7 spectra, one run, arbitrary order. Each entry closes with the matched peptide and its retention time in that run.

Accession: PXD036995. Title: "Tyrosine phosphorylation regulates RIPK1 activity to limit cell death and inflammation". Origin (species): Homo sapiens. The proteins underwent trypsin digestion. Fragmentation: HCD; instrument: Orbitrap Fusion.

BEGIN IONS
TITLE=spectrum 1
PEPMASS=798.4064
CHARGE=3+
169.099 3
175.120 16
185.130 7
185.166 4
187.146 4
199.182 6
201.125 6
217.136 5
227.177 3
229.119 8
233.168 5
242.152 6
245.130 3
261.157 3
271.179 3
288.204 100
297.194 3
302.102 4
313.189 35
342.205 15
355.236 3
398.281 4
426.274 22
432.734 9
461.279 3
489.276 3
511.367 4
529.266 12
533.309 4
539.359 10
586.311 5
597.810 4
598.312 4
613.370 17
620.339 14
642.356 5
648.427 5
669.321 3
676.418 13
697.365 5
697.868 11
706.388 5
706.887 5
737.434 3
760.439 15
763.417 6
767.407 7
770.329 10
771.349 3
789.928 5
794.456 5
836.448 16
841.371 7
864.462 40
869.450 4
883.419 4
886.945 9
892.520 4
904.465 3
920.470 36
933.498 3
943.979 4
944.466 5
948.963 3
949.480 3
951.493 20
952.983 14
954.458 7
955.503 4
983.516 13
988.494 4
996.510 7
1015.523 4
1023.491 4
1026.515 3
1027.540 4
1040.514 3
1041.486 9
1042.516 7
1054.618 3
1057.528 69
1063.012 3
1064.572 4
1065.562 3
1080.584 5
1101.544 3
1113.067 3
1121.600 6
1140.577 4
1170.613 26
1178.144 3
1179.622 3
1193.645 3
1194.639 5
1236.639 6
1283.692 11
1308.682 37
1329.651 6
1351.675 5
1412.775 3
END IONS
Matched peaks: 288.204 [y2] | 864.462 [y8] | 951.493 [y9] | 175.120 [y1] | 342.205 [b3] | 620.339 [y6] | 952.983 [y18^2+] | 432.734 [y8^2+] | 229.119 [b2] | 767.407 [y7] | 201.125 [a2] | 1236.639 [y12] | 1329.651 [b12] | 944.466 [y18-NH3^2+] | 1351.675 [y13] | 533.309 [y5] | 943.979 [y18-H2O^2+] | 1140.577 [y21^2+] | 1064.572 [y10] | 302.102 [int EN(+0.98)G] | 271.179 [y2-NH3] | 1026.515 [y19^2+] | 669.321 [int PAKQEN(+0.98)] | 1179.622 [y11] | 933.498 [y9-H2O] | 1101.544 [b21-NH3^2+] | 904.465 [y17^2+] | 297.194 [int PAK] | 461.279 [a4] | 489.276 [b4]
Best match: IDIFPAKQEN(+0.98)GDLSPFSGTSLR (prob. 95%)
Recorded at 79.5 min

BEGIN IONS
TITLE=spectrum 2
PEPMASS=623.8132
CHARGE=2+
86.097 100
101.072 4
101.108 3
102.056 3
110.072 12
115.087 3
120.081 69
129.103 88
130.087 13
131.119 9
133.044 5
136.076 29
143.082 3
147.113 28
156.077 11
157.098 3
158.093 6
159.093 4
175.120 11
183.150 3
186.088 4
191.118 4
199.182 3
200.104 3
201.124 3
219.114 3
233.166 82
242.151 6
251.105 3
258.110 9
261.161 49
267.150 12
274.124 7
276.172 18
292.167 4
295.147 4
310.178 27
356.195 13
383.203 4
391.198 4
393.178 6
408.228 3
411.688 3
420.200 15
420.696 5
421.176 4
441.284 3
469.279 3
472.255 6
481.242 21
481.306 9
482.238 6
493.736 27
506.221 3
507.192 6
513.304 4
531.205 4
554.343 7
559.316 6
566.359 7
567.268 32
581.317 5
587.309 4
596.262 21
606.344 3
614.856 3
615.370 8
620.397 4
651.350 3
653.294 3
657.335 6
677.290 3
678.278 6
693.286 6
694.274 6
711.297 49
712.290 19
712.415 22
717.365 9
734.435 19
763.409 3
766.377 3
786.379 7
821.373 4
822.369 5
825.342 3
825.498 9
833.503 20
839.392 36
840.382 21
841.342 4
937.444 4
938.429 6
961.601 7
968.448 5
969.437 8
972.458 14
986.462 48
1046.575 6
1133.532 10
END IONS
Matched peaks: 86.097 [Imm-L/I] | 129.103 [y1-H2O] | 233.166 [a2] | 120.081 [Imm-F] | 711.297 [y6] | 261.161 [b2] | 986.462 [y8] | 839.392 [y7] | 567.268 [y9^2+] | 136.076 [Imm-Y] | 147.113 [y1] | 493.736 [y8^2+] | 310.178 [y2] | 481.242 [y4] | 276.172 [int FK] | 420.200 [y7^2+] | 130.087 [y1-NH3] | 267.150 [int FF-CO] | 1133.532 [y9] | 969.437 [y8-NH3] | 694.274 [y6-NH3] | 693.286 [y6-H2O] | 968.448 [y8-H2O] | 822.369 [y7-NH3] | 937.444 [b8] | 821.373 [y7-H2O] | 292.167 [y2-H2O] | 295.147 [int FF] | 391.198 [int FKD] | 411.688 [y7-NH3^2+] | 766.377 [b6] | 651.350 [b5] | 408.228 [b3] | 101.108 [Imm-K]
Best match: IFFKDDGNYK (prob. 99%)
Recorded at 42.5 min

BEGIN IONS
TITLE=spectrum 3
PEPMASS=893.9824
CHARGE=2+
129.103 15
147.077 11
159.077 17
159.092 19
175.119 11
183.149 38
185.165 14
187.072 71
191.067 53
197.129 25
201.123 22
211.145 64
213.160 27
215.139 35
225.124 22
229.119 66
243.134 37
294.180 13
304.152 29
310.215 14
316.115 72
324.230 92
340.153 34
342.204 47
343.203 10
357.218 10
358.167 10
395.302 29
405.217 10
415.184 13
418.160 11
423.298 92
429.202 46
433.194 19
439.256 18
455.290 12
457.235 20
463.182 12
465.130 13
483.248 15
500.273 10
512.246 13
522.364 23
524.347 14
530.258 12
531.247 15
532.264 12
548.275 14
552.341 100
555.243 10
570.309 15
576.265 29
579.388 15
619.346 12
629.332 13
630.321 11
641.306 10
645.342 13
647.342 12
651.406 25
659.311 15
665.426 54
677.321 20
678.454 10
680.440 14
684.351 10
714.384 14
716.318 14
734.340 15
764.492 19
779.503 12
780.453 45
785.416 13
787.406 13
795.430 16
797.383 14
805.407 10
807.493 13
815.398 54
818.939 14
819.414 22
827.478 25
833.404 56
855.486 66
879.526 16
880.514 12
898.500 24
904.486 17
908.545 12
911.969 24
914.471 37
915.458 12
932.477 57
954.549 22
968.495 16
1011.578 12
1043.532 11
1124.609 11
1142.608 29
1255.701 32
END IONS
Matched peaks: 552.341 [int PILVE] | 423.298 [int VPIL] | 324.230 [int PIL] | 316.115 [b3] | 187.072 [b2] | 855.486 [y8] | 932.477 [b9] | 833.404 [b8] | 815.398 [b8-H2O] | 665.426 [int PILVEL] | 191.067 [y2] | 342.204 [int LVE] | 429.202 [b4] | 914.471 [b9-H2O] | 1255.701 [b12] | 304.152 [y3] | 1142.608 [b11] | 576.265 [b5] | 954.549 [y9] | 457.235 [int VELD] | 677.321 [b6] | 433.194 [y4] | 159.077 [a2] | 904.486 [a9] | 734.340 [b7] | 659.311 [b6-H2O] | 310.215 [int VPI] | 548.275 [a5] | 645.342 [y6] | 415.184 [y4-H2O] | 532.264 [y5] | 455.290 [int ILVE] | 1124.609 [b11-H2O] | 357.218 [int TGVV] | 405.217 [int FTGV] | 805.407 [a8]
Best match: GEELFTGVVPILVELDG (prob. 99%)
Recorded at 109.4 min

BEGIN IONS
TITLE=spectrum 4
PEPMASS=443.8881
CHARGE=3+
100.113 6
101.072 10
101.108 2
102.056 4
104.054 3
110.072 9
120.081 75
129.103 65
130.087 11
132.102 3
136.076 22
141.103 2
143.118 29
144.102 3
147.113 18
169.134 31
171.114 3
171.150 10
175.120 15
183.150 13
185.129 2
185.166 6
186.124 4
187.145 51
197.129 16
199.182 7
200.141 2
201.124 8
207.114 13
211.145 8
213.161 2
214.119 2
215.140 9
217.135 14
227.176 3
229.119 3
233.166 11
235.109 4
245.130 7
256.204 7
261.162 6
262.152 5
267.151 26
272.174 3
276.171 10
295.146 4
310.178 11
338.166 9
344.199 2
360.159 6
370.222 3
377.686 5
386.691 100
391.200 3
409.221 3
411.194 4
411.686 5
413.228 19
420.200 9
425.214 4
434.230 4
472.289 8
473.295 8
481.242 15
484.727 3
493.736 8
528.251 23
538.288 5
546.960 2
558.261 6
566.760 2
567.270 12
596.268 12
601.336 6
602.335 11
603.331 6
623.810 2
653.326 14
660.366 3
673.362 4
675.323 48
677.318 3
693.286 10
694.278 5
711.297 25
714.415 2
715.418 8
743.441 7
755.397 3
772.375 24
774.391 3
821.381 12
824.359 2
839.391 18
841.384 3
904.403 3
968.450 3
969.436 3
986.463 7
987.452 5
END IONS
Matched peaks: 120.081 [Imm-F] | 129.103 [y1-H2O] | 169.134 [a2] | 711.297 [y6] | 136.076 [Imm-Y] | 147.113 [y1] | 839.391 [y7] | 197.129 [b2] | 481.242 [y4] | 596.268 [y5] | 821.381 [y7-H2O] | 567.270 [y9^2+] | 130.087 [y1-NH3] | 310.178 [y2] | 602.335 [b5-NH3] | 693.286 [y6-H2O] | 420.200 [y7^2+] | 493.736 [y8^2+] | 986.463 [y8] | 558.261 [y9-H2O^2+] | 694.278 [y6-NH3] | 411.686 [y7-NH3^2+] | 411.194 [y7-H2O^2+] | 425.214 [b7^2+] | 484.727 [y8-H2O^2+] | 969.436 [y8-NH3] | 391.200 [int FKD] | 968.450 [y8-H2O] | 344.199 [b3] | 101.108 [Imm-K] | 623.810 [y10^2+]
Best match: T(-18.01)IFFKDDGNYK (prob. 90%)
Recorded at 42.3 min

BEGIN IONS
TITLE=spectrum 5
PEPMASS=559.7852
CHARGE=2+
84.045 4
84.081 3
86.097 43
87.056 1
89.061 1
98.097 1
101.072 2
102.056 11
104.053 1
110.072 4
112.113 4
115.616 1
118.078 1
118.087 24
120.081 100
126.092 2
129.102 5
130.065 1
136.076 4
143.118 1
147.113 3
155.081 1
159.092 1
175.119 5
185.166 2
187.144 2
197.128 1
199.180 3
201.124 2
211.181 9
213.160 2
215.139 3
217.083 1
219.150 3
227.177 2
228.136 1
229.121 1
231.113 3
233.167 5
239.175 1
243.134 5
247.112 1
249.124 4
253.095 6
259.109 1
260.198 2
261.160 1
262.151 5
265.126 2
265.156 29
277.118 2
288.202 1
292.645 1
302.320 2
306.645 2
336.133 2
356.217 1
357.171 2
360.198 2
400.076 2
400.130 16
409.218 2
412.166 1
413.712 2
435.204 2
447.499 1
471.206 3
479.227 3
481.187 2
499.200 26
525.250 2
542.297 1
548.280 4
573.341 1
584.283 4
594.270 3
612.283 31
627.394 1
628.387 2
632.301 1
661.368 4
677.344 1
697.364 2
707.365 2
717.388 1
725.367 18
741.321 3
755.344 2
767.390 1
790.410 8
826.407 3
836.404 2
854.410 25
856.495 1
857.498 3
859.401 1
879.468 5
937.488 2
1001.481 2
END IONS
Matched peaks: 120.081 [Imm-F] | 86.097 [Imm-L/I] | 612.283 [b5] | 265.156 [y2] | 499.200 [b4] | 854.410 [b7] | 118.087 [y1] | 725.367 [b6] | 400.130 [b3] | 102.056 [Imm-E] | 790.410 [b7-CH4SO] | 253.095 [b2] | 243.134 [int LE] | 110.072 [Imm-H] | 84.045 [Imm-E-H2O] | 661.368 [b6-CH4SO] | 249.124 [int EF-CO] | 199.180 [int LL-CO] | 215.139 [int LE-CO] | 471.206 [a4] | 594.270 [b5-H2O] | 277.118 [int EF] | 227.177 [int LL] | 481.187 [b4-H2O] | 1001.481 [b8] | 360.198 [int M(+15.99)VL] | 336.133 [b3-CH4SO] | 937.488 [b8-CH4SO] | 435.204 [b4-CH4SO] | 836.404 [b7-H2O] | 213.160 [int VL] | 185.166 [int VL-CO] | 306.645 [b5^2+] | 247.112 [int M(+15.99)V] | 259.109 [int EF-H2O] | 356.217 [int LLE] | 104.053 [Imm-M]
Best match: DHM(+15.99)VLLEFV (prob. 99%)
Recorded at 86.8 min

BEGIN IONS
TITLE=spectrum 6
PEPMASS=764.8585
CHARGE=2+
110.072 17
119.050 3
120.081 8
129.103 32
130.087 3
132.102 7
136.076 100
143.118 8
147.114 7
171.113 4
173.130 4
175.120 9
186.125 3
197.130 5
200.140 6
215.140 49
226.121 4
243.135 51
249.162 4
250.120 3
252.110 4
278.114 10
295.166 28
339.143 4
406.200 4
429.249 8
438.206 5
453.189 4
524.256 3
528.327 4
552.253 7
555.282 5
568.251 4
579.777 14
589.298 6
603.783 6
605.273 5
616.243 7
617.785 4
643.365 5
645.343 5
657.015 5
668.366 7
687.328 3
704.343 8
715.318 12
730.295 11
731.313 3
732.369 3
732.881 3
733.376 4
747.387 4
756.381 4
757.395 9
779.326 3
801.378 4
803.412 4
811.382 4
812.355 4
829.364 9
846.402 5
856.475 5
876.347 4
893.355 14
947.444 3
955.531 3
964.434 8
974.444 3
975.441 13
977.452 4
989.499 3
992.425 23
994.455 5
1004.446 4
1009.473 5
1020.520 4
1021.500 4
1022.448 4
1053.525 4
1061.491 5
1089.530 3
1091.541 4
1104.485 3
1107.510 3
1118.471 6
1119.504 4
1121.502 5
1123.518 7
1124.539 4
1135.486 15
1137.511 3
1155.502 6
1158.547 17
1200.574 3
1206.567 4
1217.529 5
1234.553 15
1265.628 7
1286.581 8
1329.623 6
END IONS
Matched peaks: 136.076 [Imm-Y] | 243.135 [b2] | 215.140 [a2] | 295.166 [y2] | 110.072 [Imm-H] | 1135.486 [b9] | 1234.553 [b10] | 278.114 [int YN] | 1286.581 [y10] | 1123.518 [y9] | 132.102 [y1] | 1118.471 [b9-NH3] | 1217.529 [b10-NH3] | 1009.473 [y8] | 846.402 [y7] | 645.343 [y5] | 453.189 [int NSHN] | 568.251 [b9^2+] | 339.143 [int NSH] | 252.110 [int HN] | 406.200 [b3] | 617.785 [b10^2+] | 250.120 [int YN-CO] | 779.326 [b6-H2O] | 732.369 [y6]
Best match: LEYNYNSHNVYI (prob. 99%)
Recorded at 55.7 min

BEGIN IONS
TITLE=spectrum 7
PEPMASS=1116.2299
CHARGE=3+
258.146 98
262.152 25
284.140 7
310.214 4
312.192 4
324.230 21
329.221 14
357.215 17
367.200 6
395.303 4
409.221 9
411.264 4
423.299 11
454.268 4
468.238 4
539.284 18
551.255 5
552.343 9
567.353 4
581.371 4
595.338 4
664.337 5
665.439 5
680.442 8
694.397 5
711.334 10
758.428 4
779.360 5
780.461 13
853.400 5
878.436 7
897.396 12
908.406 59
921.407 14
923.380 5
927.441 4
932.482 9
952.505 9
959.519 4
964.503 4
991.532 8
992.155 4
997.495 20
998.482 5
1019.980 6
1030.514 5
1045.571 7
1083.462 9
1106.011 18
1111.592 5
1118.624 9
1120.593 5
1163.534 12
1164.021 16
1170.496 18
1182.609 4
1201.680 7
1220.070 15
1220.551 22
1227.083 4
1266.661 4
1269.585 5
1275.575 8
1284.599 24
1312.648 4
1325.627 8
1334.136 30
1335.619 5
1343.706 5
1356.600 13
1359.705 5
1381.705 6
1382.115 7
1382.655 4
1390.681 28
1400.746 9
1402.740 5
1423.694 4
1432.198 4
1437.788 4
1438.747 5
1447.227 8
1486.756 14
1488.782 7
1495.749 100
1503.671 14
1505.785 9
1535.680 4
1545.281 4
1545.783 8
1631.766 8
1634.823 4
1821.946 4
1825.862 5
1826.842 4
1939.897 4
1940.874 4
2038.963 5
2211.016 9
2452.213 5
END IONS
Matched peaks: 1495.749 [y29^2+] | 258.146 [b3] | 1334.136 [y26^2+] | 1390.681 [y27^2+] | 1284.599 [y25^2+] | 324.230 [int PIL] | 1106.011 [y22^2+] | 539.284 [y5] | 1170.496 [y12] | 357.215 [b4] | 1220.070 [y24^2+] | 1503.671 [y15] | 1486.756 [y29-H2O^2+] | 329.221 [a4] | 1356.600 [y14] | 897.396 [y9] | 1163.534 [y23^2+] | 423.299 [int VPIL] | 711.334 [y7] | 1083.462 [y11] | 552.343 [int PILVE] | 2211.016 [y22] | 1545.783 [y30^2+ M+1] | 1631.766 [y16] | 1325.627 [y26-NH3^2+] | 680.442 [b7] | 1447.227 [y28^2+] | 1275.575 [y25-H2O^2+] | 1019.980 [y20^2+] | 367.200 [y3] | 1269.585 [y13] | 1825.862 [y18] | 1030.514 [y30^3+] | 2038.963 [y20] | 1939.897 [y19] | 468.238 [y4] | 567.353 [b6] | 310.214 [int VPI] | 454.268 [b5] | 1545.281 [y30^2+]
Best match: TGVVPILVELDGDVNGHKFSVSGEGEGDATYGK (prob. 99%)
Recorded at 102.2 min